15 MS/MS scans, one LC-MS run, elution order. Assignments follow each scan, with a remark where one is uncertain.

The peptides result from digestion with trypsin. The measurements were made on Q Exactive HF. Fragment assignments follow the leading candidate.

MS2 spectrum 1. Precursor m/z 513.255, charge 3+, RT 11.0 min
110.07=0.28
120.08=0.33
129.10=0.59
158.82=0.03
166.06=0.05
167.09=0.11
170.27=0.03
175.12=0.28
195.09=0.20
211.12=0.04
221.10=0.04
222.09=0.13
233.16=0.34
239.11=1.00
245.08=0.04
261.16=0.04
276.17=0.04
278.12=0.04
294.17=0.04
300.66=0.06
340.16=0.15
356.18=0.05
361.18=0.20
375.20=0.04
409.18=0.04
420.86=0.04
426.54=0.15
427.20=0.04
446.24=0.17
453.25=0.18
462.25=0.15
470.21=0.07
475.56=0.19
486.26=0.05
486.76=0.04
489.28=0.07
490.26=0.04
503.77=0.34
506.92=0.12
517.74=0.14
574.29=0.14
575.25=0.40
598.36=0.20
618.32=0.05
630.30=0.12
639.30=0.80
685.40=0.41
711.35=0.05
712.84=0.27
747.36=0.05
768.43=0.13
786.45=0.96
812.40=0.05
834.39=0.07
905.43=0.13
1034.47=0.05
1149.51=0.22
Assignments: no ion series assigned
Candidate: unassigned

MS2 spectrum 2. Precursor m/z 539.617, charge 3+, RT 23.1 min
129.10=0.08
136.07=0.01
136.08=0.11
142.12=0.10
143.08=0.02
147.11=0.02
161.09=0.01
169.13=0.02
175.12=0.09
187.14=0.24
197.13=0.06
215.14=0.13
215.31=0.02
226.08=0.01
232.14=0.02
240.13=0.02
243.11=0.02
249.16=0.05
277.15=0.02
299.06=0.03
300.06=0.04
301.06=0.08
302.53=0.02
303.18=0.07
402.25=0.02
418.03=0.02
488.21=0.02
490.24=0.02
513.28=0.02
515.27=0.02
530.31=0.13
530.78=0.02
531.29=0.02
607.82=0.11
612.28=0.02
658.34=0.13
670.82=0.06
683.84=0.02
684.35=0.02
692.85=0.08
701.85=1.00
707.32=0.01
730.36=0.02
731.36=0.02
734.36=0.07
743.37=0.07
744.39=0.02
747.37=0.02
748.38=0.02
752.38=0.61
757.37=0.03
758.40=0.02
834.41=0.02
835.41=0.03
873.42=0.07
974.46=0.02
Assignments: no ion series assigned
Candidate: no confident match

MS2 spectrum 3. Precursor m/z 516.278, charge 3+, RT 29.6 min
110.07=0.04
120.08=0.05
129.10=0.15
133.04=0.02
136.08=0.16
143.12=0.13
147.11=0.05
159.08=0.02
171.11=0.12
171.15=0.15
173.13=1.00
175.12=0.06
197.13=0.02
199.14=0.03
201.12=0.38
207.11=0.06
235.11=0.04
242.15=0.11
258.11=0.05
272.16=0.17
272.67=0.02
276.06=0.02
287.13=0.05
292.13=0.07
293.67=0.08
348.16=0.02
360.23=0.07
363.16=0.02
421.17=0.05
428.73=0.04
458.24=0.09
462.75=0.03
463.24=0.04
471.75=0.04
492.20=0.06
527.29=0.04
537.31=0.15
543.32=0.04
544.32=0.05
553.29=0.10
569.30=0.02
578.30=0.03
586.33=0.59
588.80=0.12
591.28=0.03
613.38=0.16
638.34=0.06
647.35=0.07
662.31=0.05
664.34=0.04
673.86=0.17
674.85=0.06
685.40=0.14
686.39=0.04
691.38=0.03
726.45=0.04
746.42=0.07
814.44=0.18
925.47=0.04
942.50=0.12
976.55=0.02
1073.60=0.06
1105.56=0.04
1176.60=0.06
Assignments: no ion series assigned
Candidate: unidentified

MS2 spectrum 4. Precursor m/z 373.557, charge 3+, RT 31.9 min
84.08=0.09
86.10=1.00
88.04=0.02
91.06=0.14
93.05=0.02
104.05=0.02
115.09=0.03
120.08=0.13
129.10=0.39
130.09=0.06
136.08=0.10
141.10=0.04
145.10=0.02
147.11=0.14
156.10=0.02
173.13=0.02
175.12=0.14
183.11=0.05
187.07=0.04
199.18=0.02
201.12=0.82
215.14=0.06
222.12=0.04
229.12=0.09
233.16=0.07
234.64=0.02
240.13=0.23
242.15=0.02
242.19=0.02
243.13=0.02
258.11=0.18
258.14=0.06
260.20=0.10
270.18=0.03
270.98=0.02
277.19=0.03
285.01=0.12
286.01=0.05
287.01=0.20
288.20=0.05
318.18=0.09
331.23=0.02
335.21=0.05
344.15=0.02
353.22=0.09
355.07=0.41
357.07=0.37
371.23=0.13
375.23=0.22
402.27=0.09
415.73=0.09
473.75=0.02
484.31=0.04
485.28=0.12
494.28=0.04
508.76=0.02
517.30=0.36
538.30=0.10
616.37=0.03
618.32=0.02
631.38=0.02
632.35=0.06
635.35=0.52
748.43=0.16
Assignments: no ion series assigned
Candidate: not identified

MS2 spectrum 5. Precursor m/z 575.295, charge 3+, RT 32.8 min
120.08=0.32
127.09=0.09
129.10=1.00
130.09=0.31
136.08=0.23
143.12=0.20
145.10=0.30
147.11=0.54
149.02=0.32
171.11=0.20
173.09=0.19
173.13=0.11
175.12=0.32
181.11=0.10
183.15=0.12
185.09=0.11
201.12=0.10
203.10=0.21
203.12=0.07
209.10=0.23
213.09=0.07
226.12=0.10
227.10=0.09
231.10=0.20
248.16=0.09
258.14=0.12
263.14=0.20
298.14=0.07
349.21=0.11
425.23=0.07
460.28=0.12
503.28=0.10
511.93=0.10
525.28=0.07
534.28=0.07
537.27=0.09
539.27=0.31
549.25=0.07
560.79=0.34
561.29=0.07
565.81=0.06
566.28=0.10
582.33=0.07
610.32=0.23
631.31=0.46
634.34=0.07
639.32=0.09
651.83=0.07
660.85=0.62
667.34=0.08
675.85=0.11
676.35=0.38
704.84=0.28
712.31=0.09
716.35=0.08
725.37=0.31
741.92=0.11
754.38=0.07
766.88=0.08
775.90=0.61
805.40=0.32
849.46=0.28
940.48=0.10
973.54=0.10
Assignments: 147.11 (y1 +K) | 503.28 (y10^2+) | 560.79 (y11^2+ +D) | 610.32 (y12^2+ +V) | 660.85 (y13^2+ +T) | 725.37 (y14^2+ +E) | 775.90 (y15^2+ +T) | 173.09 (b2 +AT) | 129.10 (y1-H2O) | 130.09 (y1-NH3) | 766.88 (y15-H2O^2+) | 145.10 (a2)
Candidate: ATTETVDALRTGASAMK with an M+1 precursor (prob. 90%)
Mods: none | Chemical formula: C70H123N21O27S | Monoisotopic mass: 1721.8618 Da

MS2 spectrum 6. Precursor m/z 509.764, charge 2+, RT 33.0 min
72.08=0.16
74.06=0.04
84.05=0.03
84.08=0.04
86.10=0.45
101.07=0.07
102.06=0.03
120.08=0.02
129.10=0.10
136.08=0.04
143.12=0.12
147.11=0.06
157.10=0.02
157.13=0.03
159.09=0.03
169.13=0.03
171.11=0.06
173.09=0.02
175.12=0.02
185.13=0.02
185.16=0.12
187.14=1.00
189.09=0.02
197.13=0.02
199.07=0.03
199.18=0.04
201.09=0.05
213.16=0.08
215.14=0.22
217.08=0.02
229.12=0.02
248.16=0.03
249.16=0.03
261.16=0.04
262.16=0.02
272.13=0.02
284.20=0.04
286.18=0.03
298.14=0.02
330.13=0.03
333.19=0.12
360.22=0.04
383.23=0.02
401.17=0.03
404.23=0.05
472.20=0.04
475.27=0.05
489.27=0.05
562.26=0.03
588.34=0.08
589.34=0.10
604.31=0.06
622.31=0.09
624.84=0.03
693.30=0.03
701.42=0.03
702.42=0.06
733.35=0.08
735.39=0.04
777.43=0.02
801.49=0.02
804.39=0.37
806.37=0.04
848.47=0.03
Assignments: 147.11 (y1 +K) | 333.19 (y2 +W) | 404.23 (y3 +A) | 475.27 (y4 +A) | 604.31 (y5 +Q[Deamidated]) | 733.35 (y6 +E) | 804.39 (y7 +A) | 215.14 (b2 +TL) | 286.18 (b3 +A) | 129.10 (y1-H2O) | 197.13 (b2-H2O) | 74.06 (a1) | 187.14 (a2) | 157.13 (internal-LA-CO) | 173.09 (internal-AE-CO) | 185.13 (internal-LA) | 201.09 (internal-AE) | 272.13 (internal-Q[Deamidated]AA) | 330.13 (internal-AEQ[Deamidated]) | 401.17 (internal-AEQ[Deamidated]A) | 84.05 (imm(E-H2O)) | 84.08 (imm(K-NH3)) | 86.10 (imm(L/I)) | 102.06 (imm(E)) | 159.09 (imm(W))
Candidate: TLAEQ[Deamidated]AAWK (prob. 99%)
Mods: deamidation on Q5 | Chemical formula: C46H71N11O15 | Monoisotopic mass: 1017.5131 Da

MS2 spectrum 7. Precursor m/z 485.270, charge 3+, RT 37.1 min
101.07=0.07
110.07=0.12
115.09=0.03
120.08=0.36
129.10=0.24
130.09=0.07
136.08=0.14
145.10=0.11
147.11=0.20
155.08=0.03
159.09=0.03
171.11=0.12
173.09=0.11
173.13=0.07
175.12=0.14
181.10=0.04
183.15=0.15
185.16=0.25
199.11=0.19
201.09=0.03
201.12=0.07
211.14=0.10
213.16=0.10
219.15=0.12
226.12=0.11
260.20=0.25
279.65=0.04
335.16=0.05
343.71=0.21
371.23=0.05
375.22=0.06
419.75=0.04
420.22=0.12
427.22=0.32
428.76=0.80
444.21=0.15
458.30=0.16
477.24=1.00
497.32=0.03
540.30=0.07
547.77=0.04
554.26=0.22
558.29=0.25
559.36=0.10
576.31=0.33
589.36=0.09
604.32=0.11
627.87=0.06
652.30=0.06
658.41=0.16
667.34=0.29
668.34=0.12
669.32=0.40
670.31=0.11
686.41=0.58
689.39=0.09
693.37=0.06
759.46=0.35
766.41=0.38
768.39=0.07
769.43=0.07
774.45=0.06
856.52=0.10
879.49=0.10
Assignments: 147.11 (y1 +K) | 260.20 (y2 +L) | 375.22 (y3 +D) | 589.36 (y5 +TI) | 686.41 (y6 +P) | 343.71 (y6^2+) | 444.21 (b4) | 669.32 (b6 +PQ) | 335.16 (b6^2+) | 768.39 (b7 +V) | 540.30 (b10^2+ +PTI) | 129.10 (y1-H2O) | 130.09 (y1-NH3) | 652.30 (b6-NH3) | 427.22 (internal-PTID) | 101.07 (imm(Q))
Candidate: KED[Methyl]GPQVPTIDLK (prob. 60%); KE[Methyl]DGPQVPTIDLK (prob. 25%)
The doubt is over which residue is modified.

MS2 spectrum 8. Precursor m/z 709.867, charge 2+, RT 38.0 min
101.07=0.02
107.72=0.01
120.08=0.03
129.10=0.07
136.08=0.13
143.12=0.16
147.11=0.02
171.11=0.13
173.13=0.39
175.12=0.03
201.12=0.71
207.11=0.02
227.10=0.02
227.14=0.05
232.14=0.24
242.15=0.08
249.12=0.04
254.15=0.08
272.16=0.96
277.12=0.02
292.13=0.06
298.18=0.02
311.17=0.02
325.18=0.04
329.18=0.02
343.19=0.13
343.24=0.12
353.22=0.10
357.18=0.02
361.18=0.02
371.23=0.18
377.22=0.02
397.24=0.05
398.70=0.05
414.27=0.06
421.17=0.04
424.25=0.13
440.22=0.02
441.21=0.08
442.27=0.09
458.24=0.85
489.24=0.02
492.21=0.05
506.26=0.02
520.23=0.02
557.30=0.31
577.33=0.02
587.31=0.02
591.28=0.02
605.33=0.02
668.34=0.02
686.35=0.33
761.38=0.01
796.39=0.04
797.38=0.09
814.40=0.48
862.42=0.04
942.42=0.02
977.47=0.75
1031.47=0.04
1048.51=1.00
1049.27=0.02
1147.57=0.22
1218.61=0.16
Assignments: no ion series assigned
Candidate: no confident match

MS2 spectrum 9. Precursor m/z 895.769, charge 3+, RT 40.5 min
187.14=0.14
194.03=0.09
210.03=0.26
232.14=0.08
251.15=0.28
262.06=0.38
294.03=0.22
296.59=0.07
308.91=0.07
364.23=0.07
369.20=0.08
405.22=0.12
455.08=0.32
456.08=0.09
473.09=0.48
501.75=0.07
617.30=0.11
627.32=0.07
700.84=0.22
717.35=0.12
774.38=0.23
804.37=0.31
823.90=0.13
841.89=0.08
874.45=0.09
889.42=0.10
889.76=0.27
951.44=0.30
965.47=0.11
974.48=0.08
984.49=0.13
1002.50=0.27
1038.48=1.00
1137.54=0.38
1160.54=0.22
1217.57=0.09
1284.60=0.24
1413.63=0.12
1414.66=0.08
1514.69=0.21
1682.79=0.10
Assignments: 232.14 (y2 +GR) | 369.20 (y3 +H) | 717.35 (y6 +NSF) | 804.37 (y7 +S) | 951.44 (y8 +F) | 1038.48 (y9 +S) | 1137.54 (y10 +V) | 1284.60 (y11 +F) | 1413.63 (y12 +E) | 1514.69 (y13 +T) | 1682.79 (y15 +PA) | 841.89 (y15^2+) | 405.22 (b3 +FTR) | 617.30 (b5 +PD) | 874.45 (b7 +EK) | 1002.50 (b8 +Q) | 501.75 (b8^2+) | 700.84 (b12^2+) | 774.38 (b13^2+ +F) | 823.90 (b14^2+ +V) | 984.49 (b17^2+ +SFS) | 627.32 (b11-H2O^2+) | 889.42 (precursor-H2O^3+) | 889.76 (precursor-NH3^3+)
Candidate: FTRPDEKQPATEFVSFSNSFHGR with an M+1 precursor (prob. 99%)
Mods: none | Chemical formula: C120H174N34O37 | Monoisotopic mass: 2683.2779 Da

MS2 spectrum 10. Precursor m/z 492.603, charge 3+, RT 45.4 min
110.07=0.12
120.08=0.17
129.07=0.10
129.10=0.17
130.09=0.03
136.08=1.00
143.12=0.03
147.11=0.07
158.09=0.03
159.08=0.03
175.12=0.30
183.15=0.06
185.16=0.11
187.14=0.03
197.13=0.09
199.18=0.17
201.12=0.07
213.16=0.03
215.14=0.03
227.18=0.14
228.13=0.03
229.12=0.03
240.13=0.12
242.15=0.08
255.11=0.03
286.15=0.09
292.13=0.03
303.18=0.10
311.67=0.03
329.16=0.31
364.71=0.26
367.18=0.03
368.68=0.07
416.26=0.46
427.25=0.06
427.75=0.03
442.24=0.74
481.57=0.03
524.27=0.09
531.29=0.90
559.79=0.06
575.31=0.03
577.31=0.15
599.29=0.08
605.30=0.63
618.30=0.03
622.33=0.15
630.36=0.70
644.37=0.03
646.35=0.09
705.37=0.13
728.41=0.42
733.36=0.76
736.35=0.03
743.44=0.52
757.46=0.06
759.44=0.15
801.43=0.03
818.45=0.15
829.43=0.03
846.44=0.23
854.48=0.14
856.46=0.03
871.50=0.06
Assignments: no ion series assigned
Candidate: no confident match

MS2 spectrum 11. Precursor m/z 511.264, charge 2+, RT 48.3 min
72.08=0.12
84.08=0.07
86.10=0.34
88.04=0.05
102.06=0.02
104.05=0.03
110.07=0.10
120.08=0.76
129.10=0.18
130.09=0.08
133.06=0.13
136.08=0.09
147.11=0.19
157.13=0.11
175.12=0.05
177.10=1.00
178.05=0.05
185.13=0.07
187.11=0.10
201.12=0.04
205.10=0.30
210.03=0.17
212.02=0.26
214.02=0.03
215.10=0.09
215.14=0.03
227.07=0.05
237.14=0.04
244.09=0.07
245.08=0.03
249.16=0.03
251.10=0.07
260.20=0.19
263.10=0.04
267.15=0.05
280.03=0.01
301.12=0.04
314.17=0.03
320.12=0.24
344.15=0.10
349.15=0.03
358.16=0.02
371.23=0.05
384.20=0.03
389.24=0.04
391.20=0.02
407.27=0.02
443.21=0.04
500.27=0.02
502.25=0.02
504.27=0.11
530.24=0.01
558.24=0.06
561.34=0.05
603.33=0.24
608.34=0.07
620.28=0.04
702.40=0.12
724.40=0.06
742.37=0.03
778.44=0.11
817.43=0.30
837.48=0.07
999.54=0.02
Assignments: 147.11 (y1 +K) | 260.20 (y2 +I) | 389.24 (y3 +Q[Deamidated]) | 504.27 (y4 +D) | 603.33 (y5 +V) | 702.40 (y6 +V) | 817.43 (y7 +D) | 205.10 (b2 +GF) | 320.12 (b3 +D) | 129.10 (y1-H2O) | 130.09 (y1-NH3) | 371.23 (y3-H2O) | 177.10 (a2) | 187.11 (internal-DV-CO) | 215.10 (internal-DV) | 245.08 (internal-DQ[Deamidated]) | 263.10 (internal-FD) | 314.17 (internal-DVV) | 344.15 (internal-VDQ[Deamidated]) | 358.16 (internal-DQ[Deamidated]I) | 443.21 (internal-VVDQ[Deamidated]) | 72.08 (imm(V)) | 84.08 (imm(K-NH3)) | 86.10 (imm(L/I)) | 88.04 (imm(D)) | 120.08 (imm(F))
Candidate: GFDVVDQ[Deamidated]IK (prob. 99%)
Mods: deamidation on Q7 | Chemical formula: C46H72N10O16 | Monoisotopic mass: 1020.5128 Da

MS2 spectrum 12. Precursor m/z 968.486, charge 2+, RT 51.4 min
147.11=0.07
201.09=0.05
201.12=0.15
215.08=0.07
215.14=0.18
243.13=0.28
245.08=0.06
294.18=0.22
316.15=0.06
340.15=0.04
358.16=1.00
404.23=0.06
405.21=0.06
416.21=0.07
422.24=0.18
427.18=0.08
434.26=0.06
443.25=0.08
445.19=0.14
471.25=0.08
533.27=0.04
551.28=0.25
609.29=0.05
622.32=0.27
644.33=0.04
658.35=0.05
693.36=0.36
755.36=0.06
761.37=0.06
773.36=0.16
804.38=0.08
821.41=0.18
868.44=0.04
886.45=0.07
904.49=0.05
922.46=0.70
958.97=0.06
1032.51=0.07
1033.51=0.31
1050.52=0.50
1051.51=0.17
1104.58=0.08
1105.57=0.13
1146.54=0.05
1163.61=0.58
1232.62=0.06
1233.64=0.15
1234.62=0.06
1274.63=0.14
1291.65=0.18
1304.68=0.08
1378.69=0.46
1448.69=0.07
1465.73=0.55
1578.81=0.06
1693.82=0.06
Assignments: no ion series assigned
Candidate: unidentified

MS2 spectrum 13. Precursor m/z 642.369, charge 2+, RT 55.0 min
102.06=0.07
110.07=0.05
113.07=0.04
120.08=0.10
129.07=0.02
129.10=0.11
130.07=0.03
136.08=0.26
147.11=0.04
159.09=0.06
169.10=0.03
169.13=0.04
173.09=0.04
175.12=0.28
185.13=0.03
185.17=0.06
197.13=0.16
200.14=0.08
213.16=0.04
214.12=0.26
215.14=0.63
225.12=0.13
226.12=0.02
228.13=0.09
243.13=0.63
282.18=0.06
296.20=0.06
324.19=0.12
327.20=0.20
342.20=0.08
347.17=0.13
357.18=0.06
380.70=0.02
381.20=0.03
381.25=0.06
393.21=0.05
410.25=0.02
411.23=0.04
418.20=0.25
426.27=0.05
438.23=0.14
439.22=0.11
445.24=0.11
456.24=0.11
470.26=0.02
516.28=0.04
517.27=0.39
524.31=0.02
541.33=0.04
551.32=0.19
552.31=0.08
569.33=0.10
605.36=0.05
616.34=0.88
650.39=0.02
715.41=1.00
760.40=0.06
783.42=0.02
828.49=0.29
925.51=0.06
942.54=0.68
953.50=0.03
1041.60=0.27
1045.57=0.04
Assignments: no ion series assigned
Candidate: unknown

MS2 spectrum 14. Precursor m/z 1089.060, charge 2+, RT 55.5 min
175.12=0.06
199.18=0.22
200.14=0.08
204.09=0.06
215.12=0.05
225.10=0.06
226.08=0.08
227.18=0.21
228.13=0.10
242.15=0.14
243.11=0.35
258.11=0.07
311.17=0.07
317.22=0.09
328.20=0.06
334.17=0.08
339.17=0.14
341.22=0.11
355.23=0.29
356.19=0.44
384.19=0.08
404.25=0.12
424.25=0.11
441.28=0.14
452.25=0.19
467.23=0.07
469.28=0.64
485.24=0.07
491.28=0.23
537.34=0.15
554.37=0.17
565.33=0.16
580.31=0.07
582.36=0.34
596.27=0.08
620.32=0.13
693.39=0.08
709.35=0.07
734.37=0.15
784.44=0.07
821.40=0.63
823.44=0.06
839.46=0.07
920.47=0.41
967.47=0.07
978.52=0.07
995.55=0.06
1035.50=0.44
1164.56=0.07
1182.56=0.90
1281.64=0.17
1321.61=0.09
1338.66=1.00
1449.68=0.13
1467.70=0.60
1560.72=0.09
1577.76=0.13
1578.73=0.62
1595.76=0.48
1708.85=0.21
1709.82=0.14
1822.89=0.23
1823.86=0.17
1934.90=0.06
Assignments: no ion series assigned
Candidate: unidentified

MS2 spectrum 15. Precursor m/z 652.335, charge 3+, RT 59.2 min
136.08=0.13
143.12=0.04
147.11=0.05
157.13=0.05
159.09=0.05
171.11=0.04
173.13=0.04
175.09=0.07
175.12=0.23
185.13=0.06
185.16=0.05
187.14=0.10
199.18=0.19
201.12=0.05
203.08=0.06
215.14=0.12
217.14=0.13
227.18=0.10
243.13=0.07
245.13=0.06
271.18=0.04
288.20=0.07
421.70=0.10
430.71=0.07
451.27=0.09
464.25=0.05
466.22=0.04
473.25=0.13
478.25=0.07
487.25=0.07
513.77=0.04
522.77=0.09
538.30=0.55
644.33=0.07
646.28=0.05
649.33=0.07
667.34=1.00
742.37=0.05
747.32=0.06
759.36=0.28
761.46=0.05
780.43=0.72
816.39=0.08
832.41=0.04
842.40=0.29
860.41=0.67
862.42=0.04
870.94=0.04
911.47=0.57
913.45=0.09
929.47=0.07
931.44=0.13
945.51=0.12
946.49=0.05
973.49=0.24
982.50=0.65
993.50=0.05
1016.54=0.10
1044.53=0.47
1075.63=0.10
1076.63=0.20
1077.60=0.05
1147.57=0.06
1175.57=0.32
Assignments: no ion series assigned
Candidate: no confident match